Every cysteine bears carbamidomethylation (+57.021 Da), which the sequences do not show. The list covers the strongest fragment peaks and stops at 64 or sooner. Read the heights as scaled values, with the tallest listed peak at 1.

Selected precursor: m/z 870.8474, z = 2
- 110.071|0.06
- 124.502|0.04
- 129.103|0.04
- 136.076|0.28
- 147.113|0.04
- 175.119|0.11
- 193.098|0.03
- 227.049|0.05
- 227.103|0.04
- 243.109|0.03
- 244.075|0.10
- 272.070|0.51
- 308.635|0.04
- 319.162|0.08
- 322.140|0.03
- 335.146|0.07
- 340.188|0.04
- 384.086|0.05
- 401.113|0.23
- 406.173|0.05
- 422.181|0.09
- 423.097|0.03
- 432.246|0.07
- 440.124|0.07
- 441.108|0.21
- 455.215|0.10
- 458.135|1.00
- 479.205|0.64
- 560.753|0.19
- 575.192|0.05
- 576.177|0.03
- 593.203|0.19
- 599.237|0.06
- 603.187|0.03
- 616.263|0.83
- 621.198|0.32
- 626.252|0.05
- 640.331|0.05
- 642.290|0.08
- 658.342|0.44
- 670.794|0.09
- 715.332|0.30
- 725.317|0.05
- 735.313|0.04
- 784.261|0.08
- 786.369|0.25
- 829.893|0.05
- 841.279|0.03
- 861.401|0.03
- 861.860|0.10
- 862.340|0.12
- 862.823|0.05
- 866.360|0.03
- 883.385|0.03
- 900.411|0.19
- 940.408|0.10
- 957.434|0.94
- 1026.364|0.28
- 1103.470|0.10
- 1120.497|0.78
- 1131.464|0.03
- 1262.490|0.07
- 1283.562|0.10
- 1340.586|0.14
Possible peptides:
* CQ[Ammonia-loss]EGYYGNAVHGSCR - 0.90
Elemental formula: C71H101N23O25S2; Precursor mass error: +1.3 ppm; Cleavages seen: 13 of 14; Source protein: Laminin subunit alpha-3 (LAMA3, Q16787); Order not fixed by the main ion series: C1-Q2
Peaks accounted for: {"458.135": "b(4)", "957.434": "y(9)", "616.263": "y(5)", "1120.497": "y(10)", "479.205": "y(4)", "272.070": "b(2)", "621.198": "b(5)", "715.332": "y(6)", "1026.364": "b(9)", "136.076": "Y immonium", "786.369": "y(7)", "401.113": "b(3)", "441.108": "b(4)-NH3", "560.753": "y(10)++", "900.411": "y(8)", "593.203": "a(5)", "1340.586": "y(12)", "862.340": "p-NH3++", "175.119": "y(1)", "1283.562": "y(11)", "940.408": "y(9)-NH3", "244.075": "a(2)", "1103.470": "y(10)-NH3", "670.794": "y(12)++", "422.181": "y(3)", "784.261": "b(6)", "642.290": "y(11)++", "335.146": "y(2)", "440.124": "b(4)-H2O", "1262.490": "b(11)", "599.237": "y(5)-NH3", "110.071": "H immonium", "384.086": "b(3)-NH3", "406.173": "internal YGNA", "735.313": "y(13)++", "883.385": "y(8)-NH3", "603.187": "b(5)-H2O", "243.109": "internal GNA", "841.279": "b(7)"}

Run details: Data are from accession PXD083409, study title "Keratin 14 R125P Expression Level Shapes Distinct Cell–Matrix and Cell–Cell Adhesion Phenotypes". The sample is from Homo sapiens. The sample: material: integrin adhesion complexes from keratinocytes; time: 72 h culture; extract: DTBP-crosslinked integrin adhesion complex isolation, in-gel trypsin digestion. The digest was prepared with trypsin. The measurements were made on Q Exactive HF.